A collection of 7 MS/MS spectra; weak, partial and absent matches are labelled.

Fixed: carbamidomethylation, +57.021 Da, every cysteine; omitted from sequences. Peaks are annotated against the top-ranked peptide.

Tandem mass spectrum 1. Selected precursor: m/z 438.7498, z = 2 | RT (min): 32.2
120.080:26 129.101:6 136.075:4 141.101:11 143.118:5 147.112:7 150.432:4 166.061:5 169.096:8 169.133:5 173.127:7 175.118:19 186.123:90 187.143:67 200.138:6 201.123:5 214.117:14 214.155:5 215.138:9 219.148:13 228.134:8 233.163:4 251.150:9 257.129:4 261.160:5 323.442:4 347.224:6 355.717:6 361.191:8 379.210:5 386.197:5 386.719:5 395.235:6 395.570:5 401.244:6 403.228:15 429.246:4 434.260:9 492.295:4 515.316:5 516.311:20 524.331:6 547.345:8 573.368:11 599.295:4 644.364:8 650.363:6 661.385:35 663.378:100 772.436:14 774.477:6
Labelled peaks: y1 = 175.12 | y3 = 403.23 | y4 = 516.31 | y5 = 663.38 | b2 = 214.12 | y3-17 = 386.20 | a2 = 186.12 | int. FI-28 = 233.16 | int. FI = 261.16 | imm(F) = 120.08
Ranking:
1. NVFIVER: favoured

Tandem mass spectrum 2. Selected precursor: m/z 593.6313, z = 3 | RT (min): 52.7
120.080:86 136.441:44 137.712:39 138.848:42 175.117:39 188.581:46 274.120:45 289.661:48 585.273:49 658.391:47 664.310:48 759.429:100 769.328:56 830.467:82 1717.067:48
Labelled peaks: y1 = 175.12 | y6 = 759.43 | y7 = 830.47 | b2 = 274.12
Ranking:
1. LCMVSSAAEATEQILR: probable
Error: +1.0 ppm | Matched intensity: 33% | Bond coverage: 4 of 15

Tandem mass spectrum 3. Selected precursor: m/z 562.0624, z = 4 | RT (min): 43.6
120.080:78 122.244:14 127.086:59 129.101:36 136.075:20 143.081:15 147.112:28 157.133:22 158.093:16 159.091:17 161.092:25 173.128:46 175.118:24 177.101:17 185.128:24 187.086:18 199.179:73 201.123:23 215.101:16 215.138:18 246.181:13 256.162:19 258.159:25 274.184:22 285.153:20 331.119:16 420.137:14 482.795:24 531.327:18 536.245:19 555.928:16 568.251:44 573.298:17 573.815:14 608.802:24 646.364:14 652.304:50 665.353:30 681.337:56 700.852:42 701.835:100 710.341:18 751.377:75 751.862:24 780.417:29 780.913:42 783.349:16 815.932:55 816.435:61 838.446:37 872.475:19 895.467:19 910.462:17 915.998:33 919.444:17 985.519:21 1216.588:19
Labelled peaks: y1 = 175.12 | y2 = 274.18 | y4 = 531.33 | y5 = 646.36 | y13(2+) = 780.42 | y14(2+) = 815.93 | y15(2+) = 872.48 | y16(2+) = 916.00 | y1-17 = 158.09 | a2 = 199.18 | y13(2+) 13C = 780.91 | y14(2+) 13C = 816.44
Ranking:
1. IITSSLATEEELKAIDKEVR: probable
Error: -0.4 ppm | Matched intensity: 24% | Bond coverage: 8 of 19

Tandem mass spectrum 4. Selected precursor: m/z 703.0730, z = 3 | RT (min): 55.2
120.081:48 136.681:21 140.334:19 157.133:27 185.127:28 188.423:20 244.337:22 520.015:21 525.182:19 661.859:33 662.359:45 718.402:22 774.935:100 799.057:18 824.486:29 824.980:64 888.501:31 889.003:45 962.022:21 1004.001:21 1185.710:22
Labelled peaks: y11(2+) = 661.86 | y12(2+) = 718.40 | y13(2+) = 774.94 | y14(2+) = 824.49 | y15(2+) = 888.50 | y16(2+) = 962.02 | b2 = 185.13 | a2 = 157.13 | imm(F) = 120.08 | y11(2+) 13C = 662.36 | y15(2+) 13C = 889.00
Ranking:
1. ALFQVLIPRPVENENVIR: probable
Error: +1.0 ppm | Matched intensity: 64% | Bond coverage: 6 of 17

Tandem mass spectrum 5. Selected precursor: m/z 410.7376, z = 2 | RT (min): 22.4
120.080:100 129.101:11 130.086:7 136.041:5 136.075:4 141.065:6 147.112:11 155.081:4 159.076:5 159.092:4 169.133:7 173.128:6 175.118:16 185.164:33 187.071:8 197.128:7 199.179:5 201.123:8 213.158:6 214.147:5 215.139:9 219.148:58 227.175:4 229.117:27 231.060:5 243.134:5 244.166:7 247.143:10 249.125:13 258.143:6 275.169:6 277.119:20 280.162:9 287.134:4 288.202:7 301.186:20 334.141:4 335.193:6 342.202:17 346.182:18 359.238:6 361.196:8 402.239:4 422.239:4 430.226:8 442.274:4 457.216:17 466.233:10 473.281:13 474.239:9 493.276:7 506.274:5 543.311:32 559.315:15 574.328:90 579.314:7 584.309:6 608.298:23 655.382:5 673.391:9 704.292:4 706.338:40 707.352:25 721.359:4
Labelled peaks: y1 = 175.12 | y2 = 288.20 | y4 = 473.28 | y5 = 574.33 | y6 = 673.39 | b2 = 247.14 | y6-18 = 655.38 | a2 = 219.15 | int. VTG = 258.14 | int. TGQ = 287.13 | imm(F) = 120.08
Ranking:
1. FVTGQLR: favoured

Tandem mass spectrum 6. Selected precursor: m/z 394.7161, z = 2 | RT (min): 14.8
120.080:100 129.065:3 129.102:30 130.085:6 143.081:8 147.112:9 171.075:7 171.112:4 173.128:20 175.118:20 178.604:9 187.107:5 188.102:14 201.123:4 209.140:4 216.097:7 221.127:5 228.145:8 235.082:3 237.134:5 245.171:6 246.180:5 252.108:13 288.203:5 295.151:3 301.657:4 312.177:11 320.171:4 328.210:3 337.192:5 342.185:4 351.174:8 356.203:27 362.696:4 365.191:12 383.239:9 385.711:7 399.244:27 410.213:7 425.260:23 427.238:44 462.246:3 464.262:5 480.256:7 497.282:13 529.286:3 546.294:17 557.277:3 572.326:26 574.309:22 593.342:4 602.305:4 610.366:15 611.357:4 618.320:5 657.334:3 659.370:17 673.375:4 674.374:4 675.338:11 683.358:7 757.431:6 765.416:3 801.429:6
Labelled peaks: no ion series assigned
Ranking: no reliable match

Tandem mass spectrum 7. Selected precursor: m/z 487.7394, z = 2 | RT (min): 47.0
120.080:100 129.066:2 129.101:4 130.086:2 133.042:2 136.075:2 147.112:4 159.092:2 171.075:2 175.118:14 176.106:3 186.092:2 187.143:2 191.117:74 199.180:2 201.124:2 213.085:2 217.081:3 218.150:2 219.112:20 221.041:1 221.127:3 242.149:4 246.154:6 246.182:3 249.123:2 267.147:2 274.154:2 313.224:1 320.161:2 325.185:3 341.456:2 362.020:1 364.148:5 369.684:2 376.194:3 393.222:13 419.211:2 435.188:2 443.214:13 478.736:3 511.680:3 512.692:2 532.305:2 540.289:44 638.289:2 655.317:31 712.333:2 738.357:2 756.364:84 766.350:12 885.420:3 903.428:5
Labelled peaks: no ion series assigned
Ranking: unknown

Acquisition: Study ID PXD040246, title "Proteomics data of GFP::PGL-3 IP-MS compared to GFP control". Sample from Caenorhabditis elegans. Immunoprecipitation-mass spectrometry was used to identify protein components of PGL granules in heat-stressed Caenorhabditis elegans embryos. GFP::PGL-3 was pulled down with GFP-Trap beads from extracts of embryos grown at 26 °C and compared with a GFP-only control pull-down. Experimental condition: material: embryos; treatment: heat stress (26 °C); extract: GFP-Trap immunoprecipitation. Proteolysis was carried out with trypsin. Mass spectrometer: Orbitrap Exploris 480. Fragmentation method: HCD.